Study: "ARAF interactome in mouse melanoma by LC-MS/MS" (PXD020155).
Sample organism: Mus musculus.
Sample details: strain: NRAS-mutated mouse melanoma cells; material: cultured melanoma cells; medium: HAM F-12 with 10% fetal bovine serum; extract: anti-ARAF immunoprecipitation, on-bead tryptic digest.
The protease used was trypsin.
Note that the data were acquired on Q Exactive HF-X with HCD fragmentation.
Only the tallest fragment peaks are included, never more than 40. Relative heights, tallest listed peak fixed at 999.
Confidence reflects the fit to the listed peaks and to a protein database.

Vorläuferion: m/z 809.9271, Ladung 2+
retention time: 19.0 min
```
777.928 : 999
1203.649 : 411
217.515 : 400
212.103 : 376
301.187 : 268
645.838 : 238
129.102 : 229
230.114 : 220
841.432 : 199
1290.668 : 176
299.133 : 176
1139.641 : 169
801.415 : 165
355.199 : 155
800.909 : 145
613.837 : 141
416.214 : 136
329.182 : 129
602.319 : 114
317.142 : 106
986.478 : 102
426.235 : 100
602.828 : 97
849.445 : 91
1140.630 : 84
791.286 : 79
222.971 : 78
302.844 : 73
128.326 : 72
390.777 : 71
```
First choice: ASAVSPEKAPM(+15.99)TSKAK
Estimated probability: 90%
Molecular formula: C68H119N19O24S
Mass error: +0.0 ppm
Explained intensity: 77%
Bonds covered: 5 of 15
Protein match: Treacle protein (Tcof1, O08784)
Protein's organism: Mus musculus
Precursor neutral mass: 1617.840 Da
Stretches of unproven order: A1-A3, P6-K8, P10-K16
Annotated peaks:
129.102	y1-H2O+
212.103	b3-H2O+
230.114	b3+
301.187	a4+
329.182	b4+
355.199	int(PEK)
416.214	b5+
426.235	int(PEKA)
602.319	y11++
613.837	y12-CH4SO++
645.838	y12++
777.928	prec-CH4SO++
800.909	prec-H2O++
801.415	prec-NH3++
841.432	b9+
849.445	y8+
1139.641	y11-CH4SO+
1203.649	y11+
1290.668	y12+